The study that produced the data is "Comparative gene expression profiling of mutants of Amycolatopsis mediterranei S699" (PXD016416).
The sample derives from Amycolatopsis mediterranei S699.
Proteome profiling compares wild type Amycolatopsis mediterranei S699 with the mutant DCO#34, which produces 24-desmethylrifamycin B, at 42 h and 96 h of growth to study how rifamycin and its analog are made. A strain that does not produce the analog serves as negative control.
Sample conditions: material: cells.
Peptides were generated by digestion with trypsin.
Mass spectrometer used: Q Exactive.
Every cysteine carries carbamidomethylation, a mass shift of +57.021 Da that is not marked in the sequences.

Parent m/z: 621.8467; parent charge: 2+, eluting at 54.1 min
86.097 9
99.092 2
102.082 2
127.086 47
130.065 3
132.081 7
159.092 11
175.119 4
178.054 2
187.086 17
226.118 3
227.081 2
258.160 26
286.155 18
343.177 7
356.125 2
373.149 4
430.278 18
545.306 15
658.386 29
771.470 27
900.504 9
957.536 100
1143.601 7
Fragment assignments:
imm. L/I	86.097
imm. W	159.092
y1	175.119
a2	258.160
b2	286.155
b3	343.177
int(WGE)	373.149
y4	430.278
y5	545.306
y6	658.386
y7	771.470
y8	900.504
y9	957.536
y10	1143.601
Top candidate: VWGEILDALAR
Confidence: firm, 99%
Elemental formula: C57H91N15O16
Calculated mass: 1241.6768 Da
Precursor error: +1.6 ppm
Share of listed intensity explained: 77%
Taxon: Amycolatopsis mediterranei
Order taken from the database: A8-A10